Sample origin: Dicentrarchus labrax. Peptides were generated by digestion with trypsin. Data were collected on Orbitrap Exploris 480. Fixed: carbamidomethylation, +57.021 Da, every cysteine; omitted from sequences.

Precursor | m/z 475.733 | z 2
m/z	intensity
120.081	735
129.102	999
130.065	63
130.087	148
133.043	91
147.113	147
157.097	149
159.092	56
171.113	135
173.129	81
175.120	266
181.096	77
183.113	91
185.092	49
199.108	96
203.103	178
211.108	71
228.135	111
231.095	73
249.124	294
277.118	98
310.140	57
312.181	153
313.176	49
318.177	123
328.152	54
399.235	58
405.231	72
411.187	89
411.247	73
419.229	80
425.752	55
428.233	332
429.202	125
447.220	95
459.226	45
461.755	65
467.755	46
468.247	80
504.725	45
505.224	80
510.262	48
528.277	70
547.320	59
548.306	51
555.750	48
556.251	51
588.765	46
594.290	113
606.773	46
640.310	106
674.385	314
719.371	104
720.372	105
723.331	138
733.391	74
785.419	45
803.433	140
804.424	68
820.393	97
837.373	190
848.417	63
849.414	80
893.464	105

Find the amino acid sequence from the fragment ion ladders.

For precursor m/z 475.733 and charge 2+: neutral mass 949.451 Da.

y ladder from the C-terminus, baseline water + proton = 19.018:
y1 147.113: +128.095 = K
y3 318.177: +171.064 = a gap that fits G + N (order open)
y4 447.220: +129.043 = E
y5 594.290: +147.070 = F
y6 723.331: +129.041 = E
y7 837.373: +114.042 = N
Last y -> MH+ (whole peptide): 113.09 = L/I

Together the steps give LNEFE<gap 171.064>K, with each open stretch written as its mass. L is written for L/I.

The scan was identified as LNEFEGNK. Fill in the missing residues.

Gap 171.064 -> GN (171.064)
The peptide's calculated mass is 949.451 Da.

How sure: 0.99
Interpreted peaks: 120.081 imm F | 129.102 y1-H2O | 130.087 y1-NH3 | 147.113 y1 | 211.108 b2-NH3 | 228.135 b2 | 318.177 y3 | 447.220 y4 | 594.290 y5 | 723.331 y6 | 837.373 y7